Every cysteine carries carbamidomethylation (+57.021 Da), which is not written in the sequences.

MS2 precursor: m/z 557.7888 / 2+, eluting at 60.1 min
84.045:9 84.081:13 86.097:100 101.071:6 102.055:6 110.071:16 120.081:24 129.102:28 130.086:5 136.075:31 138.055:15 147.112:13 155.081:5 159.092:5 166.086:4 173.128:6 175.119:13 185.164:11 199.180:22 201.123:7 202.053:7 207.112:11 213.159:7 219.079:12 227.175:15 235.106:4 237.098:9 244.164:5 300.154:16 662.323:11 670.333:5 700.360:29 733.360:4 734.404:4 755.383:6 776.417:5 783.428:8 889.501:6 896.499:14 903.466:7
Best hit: AM[Oxidation]LNAFLYR (prob. 90%)
Mods: oxidation on M2
Molecular formula: C51H79N13O13S
Theoretical neutral mass: 1113.5641 Da
Error: -0.9 ppm
Explained intensity: 39%
Cleavages seen: 3 of 8
Protein: AAA+ ATPase domain-containing protein (100121271, A0A7M7G5H3)
Protein positions: 434-442
Matched peaks:
- Imm-L/I, 86.097
- Imm-F, 120.081
- Imm-Y, 136.075
- b_2-CH4SO+, 155.081
- y_1+, 175.119
- b_2+, 219.079
- y_6+, 783.428
- y_7+, 896.499

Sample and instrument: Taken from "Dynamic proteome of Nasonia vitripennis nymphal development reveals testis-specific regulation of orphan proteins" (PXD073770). Material from Nasonia vitripennis was analysed. Peptides were produced with trypsin as the protease. Instrument for these spectra: Q Exactive HF.